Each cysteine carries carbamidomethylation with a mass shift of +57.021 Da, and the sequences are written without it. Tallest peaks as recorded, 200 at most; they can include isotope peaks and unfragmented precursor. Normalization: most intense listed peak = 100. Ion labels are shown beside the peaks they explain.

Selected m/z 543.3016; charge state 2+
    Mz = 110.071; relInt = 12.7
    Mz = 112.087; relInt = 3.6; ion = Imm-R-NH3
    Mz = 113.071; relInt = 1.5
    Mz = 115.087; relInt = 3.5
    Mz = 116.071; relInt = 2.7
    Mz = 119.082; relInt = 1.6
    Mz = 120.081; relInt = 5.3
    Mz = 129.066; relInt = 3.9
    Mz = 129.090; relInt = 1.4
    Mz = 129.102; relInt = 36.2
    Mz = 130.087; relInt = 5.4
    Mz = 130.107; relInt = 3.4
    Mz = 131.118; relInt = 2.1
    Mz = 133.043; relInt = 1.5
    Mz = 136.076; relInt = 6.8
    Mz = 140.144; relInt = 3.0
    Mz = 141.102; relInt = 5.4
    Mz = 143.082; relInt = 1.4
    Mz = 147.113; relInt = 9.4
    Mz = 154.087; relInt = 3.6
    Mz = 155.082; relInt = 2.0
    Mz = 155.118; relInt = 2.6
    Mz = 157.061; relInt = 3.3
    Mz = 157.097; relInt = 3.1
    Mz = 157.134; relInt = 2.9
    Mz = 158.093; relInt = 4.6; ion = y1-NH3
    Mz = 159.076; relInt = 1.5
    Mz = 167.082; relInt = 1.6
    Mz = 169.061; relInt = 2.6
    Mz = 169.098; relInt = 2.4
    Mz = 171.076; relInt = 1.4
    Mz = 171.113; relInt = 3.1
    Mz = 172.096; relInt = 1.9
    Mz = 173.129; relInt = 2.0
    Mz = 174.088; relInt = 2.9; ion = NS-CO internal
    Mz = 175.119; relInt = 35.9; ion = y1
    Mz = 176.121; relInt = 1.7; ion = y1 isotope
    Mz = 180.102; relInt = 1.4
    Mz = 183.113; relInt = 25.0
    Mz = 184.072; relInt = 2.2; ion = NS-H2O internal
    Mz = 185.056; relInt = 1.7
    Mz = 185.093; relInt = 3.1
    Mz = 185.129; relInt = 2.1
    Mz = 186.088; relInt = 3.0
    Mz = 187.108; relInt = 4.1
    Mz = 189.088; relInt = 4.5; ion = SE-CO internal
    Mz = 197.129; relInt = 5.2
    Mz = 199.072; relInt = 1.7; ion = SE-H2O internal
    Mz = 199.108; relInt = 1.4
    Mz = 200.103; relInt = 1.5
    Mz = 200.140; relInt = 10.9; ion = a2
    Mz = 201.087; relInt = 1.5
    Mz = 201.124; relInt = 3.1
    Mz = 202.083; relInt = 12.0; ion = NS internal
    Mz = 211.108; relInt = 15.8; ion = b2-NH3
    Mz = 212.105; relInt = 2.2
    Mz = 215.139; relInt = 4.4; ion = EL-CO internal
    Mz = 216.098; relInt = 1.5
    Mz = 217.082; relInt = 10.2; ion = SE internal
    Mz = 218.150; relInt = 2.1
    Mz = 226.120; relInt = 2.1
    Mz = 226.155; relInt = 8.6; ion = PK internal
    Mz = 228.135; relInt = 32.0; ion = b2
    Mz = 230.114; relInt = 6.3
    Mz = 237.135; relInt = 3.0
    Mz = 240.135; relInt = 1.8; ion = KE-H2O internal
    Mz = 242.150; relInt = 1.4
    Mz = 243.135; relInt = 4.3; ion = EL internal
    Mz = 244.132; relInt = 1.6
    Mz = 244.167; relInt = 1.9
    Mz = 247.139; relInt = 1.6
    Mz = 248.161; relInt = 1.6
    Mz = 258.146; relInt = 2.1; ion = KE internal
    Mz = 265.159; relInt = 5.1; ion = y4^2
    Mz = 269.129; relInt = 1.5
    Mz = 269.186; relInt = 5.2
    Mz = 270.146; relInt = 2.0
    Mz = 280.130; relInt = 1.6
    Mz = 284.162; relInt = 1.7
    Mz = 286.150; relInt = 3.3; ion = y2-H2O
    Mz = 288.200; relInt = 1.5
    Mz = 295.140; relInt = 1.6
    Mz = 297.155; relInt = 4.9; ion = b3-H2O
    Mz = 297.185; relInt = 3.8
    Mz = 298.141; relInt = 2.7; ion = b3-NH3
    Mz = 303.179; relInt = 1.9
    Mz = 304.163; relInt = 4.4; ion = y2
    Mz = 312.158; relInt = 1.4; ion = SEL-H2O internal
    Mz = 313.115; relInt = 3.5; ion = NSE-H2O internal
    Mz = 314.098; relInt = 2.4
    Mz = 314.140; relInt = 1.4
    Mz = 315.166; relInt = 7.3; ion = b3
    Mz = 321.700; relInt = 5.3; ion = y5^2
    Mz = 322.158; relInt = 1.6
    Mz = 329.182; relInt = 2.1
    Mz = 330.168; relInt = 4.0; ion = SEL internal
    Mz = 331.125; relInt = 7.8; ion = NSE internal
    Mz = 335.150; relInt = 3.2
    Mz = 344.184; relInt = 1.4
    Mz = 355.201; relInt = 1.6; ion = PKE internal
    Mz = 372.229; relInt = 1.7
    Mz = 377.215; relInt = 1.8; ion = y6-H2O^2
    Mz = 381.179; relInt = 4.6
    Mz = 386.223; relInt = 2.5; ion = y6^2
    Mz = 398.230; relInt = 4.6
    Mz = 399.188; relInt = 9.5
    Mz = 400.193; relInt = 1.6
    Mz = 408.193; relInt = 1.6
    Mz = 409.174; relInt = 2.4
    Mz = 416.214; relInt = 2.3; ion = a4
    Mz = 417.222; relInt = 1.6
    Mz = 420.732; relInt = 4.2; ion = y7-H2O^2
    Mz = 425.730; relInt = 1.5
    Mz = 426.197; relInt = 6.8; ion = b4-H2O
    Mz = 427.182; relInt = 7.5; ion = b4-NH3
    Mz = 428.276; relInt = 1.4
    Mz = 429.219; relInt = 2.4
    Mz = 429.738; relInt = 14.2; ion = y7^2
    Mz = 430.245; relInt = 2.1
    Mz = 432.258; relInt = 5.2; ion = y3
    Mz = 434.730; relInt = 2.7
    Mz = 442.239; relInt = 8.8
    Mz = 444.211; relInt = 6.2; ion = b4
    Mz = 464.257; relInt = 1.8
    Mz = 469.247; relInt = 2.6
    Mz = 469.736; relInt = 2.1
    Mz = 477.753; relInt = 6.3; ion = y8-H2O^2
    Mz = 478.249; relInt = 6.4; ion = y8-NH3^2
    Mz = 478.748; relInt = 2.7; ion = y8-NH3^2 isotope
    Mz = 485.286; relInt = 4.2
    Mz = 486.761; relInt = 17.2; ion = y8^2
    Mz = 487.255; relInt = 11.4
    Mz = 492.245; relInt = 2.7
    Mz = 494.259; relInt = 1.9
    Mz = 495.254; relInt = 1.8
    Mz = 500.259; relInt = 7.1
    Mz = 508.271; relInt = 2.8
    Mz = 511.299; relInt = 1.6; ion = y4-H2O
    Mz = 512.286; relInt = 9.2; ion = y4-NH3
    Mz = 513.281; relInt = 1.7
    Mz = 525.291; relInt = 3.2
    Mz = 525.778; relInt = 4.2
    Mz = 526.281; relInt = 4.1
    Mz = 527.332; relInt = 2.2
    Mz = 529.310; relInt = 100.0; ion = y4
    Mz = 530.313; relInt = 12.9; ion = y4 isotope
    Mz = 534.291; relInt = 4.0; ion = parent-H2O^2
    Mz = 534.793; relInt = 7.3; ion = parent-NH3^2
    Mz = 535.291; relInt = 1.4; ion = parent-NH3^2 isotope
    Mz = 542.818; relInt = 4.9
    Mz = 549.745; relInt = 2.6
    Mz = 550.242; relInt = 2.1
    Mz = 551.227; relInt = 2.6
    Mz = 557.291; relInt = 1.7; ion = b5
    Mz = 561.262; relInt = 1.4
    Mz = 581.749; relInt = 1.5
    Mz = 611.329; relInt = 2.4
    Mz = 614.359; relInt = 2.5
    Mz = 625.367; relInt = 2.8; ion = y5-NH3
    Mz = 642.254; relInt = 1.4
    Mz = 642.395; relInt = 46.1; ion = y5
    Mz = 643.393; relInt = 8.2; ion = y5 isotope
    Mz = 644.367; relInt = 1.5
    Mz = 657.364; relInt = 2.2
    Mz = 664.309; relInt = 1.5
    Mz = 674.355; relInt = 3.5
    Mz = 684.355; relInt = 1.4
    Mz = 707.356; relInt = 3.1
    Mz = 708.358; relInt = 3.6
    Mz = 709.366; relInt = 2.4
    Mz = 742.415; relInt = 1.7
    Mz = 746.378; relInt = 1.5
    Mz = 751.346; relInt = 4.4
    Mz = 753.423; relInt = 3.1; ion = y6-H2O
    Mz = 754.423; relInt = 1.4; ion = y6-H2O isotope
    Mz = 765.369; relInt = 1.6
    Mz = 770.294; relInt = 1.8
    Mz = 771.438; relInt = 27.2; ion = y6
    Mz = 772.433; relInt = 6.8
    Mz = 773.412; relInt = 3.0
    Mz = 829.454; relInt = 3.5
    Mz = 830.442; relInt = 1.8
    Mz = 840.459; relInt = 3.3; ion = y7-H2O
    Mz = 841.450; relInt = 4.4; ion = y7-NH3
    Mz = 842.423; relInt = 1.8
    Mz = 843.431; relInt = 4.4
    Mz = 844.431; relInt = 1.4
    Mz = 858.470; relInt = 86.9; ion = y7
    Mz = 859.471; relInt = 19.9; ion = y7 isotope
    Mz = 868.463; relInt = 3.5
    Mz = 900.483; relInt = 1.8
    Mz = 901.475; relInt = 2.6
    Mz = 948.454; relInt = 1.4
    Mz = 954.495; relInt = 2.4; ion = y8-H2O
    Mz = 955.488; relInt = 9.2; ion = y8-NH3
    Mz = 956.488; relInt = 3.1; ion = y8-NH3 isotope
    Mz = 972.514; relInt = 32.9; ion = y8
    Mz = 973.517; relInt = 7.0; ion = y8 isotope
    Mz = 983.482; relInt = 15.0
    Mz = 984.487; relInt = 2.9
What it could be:
* LNSELPKER, 99%
Mods: none
Molecular formula: C46H80N14O16
Calculated monoisotopic mass: 1084.5877 Da
Explained intensity: 60%
Backbone bonds with an ion: 8 of 8
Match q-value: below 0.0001
Protein: Laminin subunit alpha-3 (LAMA3, Q16787)
Location: 2660-2668
Taxon: Homo sapiens
Measured neutral mass: 1084.589 Da

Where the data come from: Sample: Homo sapiens. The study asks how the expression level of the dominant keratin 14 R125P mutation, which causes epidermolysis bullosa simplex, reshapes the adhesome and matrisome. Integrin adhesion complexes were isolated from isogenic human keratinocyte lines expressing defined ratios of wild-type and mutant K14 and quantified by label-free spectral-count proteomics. Sample details: material: integrin adhesion complexes from keratinocytes; time: 72 h culture; extract: DTBP-crosslinked integrin adhesion complex isolation, in-gel trypsin digestion. Enzyme used for proteolysis: trypsin. MS instrument: Q Exactive HF.